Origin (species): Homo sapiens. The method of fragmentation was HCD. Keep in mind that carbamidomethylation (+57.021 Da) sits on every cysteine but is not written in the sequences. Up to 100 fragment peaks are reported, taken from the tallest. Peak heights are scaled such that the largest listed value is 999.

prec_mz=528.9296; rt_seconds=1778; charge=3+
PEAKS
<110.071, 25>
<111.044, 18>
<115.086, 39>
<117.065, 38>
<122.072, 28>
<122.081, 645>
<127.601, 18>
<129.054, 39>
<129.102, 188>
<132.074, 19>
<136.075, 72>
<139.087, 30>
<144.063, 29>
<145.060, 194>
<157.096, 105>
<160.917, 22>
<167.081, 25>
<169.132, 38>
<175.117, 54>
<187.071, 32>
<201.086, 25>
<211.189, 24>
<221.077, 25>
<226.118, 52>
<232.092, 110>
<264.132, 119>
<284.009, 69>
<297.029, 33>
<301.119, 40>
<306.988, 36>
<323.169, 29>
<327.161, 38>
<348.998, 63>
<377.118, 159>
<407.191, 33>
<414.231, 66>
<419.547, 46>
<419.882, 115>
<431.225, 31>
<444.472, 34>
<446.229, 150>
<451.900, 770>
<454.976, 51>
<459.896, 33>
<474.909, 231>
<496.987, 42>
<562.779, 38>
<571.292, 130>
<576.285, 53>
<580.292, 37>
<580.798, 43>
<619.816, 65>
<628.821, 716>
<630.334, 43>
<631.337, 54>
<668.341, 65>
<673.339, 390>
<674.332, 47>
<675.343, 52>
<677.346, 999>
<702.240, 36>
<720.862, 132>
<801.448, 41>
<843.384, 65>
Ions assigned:
mz,ion
677.346,y11++
451.900,y11+++
628.821,y10++
673.339,y5+
145.060,b2+
720.862,y12++
571.292,y9-H2O++
232.092,b3+
136.075,Y immonium
619.816,y10-H2O++
668.341,y11-H2O++
175.117,y1+
576.285,y4+
226.118,int(PQ)
580.798,y9++ isotope
117.065,a2+
580.292,y9++
323.169,int(PPQ)
110.071,H immonium
Proposed sequence: SGSPPQTEKPTHYR
Certainty: very strong, 99%
Mods: none
Molecular formula: C68H105N21O23
Error: -1.4 ppm
Explained intensity: 56%
Bond coverage: 7 of 13
Protein: Putative E3 ubiquitin-protein ligase UNKL (UNKL, Q9H9P5)
Protein positions: 13-26
Precursor neutral mass: 1583.767 Da